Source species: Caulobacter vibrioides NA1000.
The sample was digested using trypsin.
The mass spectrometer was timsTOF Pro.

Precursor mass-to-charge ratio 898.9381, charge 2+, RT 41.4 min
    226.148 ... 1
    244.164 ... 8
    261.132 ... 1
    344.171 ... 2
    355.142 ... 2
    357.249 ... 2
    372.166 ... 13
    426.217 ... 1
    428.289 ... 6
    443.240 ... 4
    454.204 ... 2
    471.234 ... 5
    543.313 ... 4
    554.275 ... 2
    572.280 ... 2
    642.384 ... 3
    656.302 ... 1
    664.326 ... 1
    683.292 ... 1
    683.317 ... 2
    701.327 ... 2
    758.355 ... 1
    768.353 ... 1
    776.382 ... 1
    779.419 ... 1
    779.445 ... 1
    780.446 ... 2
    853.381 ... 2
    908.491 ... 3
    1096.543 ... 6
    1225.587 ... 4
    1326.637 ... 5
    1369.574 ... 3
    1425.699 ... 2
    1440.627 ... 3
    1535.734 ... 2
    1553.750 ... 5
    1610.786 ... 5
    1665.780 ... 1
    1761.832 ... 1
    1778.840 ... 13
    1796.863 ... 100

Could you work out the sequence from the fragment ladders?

For the precursor at m/z 898.9381 in charge state 2+, the neutral mass is 1795.862 Da.

For the y series, read from the C-terminus and start from water plus a proton (19.018):
y2 244.164: +225.146 = possibly K + P
y3 357.249: +113.085 = L/I
y4 428.289: +71.040 = A
y5 543.313: +115.024 = D
y6 642.384: +99.071 = V
y7 779.445: +137.061 = H
y8 908.491: +129.046 = E
y10 1096.543: +188.052 = possibly G + M
y11 1225.587: +129.044 = E
y12 1326.637: +101.050 = T
y13 1425.699: +99.062 = V
y14 1553.750: +128.051 = Q
y15 1610.786: +57.036 = G
From the end of the y ladder to the whole peptide (MH+): 186.08 = W

b ions, from the N-terminus, starting at a proton (1.007):
b? 372.166: +371.159 = a gap (residues unknown)
b? 471.234: +99.068 = V
b? 572.280: +101.046 = T
b? 701.327: +129.047 = E
b? 758.355: +57.028 = G
b? 1369.574: +611.219 = a gap (residues unknown)
b? 1440.627: +71.053 = A
Delta mass, final b ion to full peptide (MH+ minus water): 338.23 = a gap (residues unknown)

Given the precursor mass, the b ion at 758.355 and the y ion at 908.491 break bonds that are 131.03 apart: M

The steps fix WGQVTEGMEHVDAL(225.146 Da), where a mass stands for residues that they leave open. Read L as L or I.

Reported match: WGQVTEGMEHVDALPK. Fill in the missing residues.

The gap of 225.146 is PK, calculated 225.148.
Total: 1795.856 Da calculated, 1795.862 Da from the precursor.

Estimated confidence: 99%
Labelled peaks:
- 244.164: y2
- 344.171: a3
- 355.142: b3-NH3
- 357.249: y3
- 372.166: b3
- 428.289: y4
- 443.240: a4
- 454.204: b4-NH3
- 471.234: b4
- 543.313: y5
- 554.275: b5-H2O
- 572.280: b5
- 642.384: y6
- 683.317: b6-H2O
- 701.327: b6
- 758.355: b7
- 768.353: b14-H2O^2+
- 779.445: y7
- 908.491: y8
- 1096.543: y10
- 1225.587: y11
- 1326.637: y12
- 1369.574: b12
- 1425.699: y13
- 1440.627: b13
- 1535.734: y14-H2O
- 1553.750: y14
- 1610.786: y15
- 1796.863: p